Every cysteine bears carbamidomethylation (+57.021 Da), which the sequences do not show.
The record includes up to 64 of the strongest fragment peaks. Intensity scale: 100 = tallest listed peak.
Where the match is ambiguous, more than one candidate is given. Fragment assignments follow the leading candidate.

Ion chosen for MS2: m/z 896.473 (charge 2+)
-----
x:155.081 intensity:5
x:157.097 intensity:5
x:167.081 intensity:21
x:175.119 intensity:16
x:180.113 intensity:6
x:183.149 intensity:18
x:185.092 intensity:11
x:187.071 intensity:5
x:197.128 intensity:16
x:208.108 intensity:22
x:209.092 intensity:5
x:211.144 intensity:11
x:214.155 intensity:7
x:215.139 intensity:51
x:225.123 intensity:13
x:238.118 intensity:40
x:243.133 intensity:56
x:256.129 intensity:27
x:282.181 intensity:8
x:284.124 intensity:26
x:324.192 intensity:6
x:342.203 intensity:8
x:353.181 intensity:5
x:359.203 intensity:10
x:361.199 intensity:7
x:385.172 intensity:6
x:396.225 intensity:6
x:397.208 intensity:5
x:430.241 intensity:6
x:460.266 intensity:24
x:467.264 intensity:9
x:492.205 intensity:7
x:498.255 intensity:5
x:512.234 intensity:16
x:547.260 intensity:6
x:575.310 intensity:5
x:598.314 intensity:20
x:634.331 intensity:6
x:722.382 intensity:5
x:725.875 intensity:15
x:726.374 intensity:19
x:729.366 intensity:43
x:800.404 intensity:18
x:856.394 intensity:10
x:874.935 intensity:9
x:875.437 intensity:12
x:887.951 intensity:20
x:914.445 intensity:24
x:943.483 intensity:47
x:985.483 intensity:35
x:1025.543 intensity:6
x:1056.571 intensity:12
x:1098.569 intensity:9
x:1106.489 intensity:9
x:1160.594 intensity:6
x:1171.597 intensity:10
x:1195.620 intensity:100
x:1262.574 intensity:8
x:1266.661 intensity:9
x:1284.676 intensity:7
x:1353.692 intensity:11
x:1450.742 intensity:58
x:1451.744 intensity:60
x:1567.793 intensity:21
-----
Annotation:
y1 +R: 175.119
y2 +W: 361.199
y3 +V: 460.266
y6 +PGD: 729.366
y7 +A: 800.404
y8 +N: 914.445
y9 +A: 985.483
y10 +I: 1098.569
y11 +P: 1195.620
y11^2+: 598.314
y12 +A: 1266.661
y13 +S: 1353.692
y14 +P: 1450.742
y14^2+: 725.875
b2 +EI: 243.133
b3 +V: 342.203
b2-H2O: 225.123
b3-H2O: 324.192
a2: 215.139
p-NH3^2+: 887.951
internal PG: 155.081
internal PS-CO: 157.097
internal PS-H2O: 167.081
internal PI-CO: 183.149
internal PS: 185.092
internal VP: 197.128
internal PI: 211.144
internal PSA-H2O: 238.118
internal PSA: 256.129
internal API: 282.181
internal PSAP: 353.181
internal PIAN: 396.225
internal PIANA: 467.264
y14^2+ 13C: 726.374
y14 13C: 1451.744
Top candidate: EIVPSAPIANAPGDVWR
Estimated confidence: firm
Modifications: none
Monoisotopic mass: 1790.9315 Da
Matched intensity: 72%
Backbone bonds with an ion: 13 of 16
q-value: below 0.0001
Protein: Beta-lactamase, putative (SPO3636, Q5LMC8)
Location: 35-51
Protein's organism: Ruegeria pomeroyi
Observed mass: 1790.931 Da
Residues the ladder does not order: E1-I2, P12-D14
Another precursor seems to contribute: QPPGELDIPAAEAELSR, 2+, precursor 896.96. Ions: y5 575.310, y9 943.483, y10 1056.571, y11 1171.597, y12 1284.676, y15 1567.793

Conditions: Species in the dataset: Alteromonas macleodii and Ruegeria pomeroyi DSS-3. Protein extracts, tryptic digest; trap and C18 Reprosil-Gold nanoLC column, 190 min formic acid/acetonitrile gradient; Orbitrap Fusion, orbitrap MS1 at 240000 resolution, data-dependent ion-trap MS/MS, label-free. Sample conditions: strain: DSS-3; material: cells; medium: glucose + acetate. Peptides were produced with trypsin as the protease. The instrument was Orbitrap Fusion.